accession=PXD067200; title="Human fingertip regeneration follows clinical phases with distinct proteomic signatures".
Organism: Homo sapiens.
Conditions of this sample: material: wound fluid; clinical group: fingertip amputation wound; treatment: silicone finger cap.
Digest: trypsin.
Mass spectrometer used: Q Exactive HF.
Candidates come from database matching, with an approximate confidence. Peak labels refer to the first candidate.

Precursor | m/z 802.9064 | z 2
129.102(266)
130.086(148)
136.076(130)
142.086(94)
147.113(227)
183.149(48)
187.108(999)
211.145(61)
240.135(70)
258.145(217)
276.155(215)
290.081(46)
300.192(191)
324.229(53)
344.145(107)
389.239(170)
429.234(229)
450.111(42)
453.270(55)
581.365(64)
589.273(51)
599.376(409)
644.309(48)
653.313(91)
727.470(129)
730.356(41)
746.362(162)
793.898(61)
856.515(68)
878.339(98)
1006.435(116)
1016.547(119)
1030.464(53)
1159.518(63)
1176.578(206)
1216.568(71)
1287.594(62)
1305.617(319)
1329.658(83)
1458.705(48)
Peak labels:
* 147.11 = y_1+ +K
* 276.16 = y_2+ +E
* 389.24 = y_3+ +L
* 599.38 = y_5+ +PL
* 727.47 = y_6+ +K
* 856.52 = y_7+ +E
* 1016.55 = y_8+ +C(cam)
* 1176.58 = y_9+ +C(cam)
* 1305.62 = y_10+ +E
* 653.31 = y_10++
* 746.36 = y_11++ +K(cm)
* 300.19 = b_2+ +LK(cm)
* 429.23 = b_3+ +E
* 878.34 = b_6+ +C(cam)C(cam)E
* 1006.44 = b_7+ +K
* 1216.57 = b_9+ +PL
* 1329.66 = b_10+ +L
* 1458.71 = b_11+ +E
* 129.10 = y_1-H2O+
* 130.09 = y_1-NH3+
* 258.15 = y_2-H2O+
* 581.37 = y_5-H2O+
* 644.31 = y_10-H2O++
* 793.90 = precursor-H2O++
* 183.15 = PL-CO internal
* 211.15 = PL internal
* 290.08 = EC(cam) internal
* 324.23 = PLL internal
* 450.11 = EC(cam)C(cam) internal
* 453.27 = PLLE internal
Peptide: LK(cm)EC(cam)C(cam)EKPLLEK
Estimated probability: 75%
Alternative assignments: none close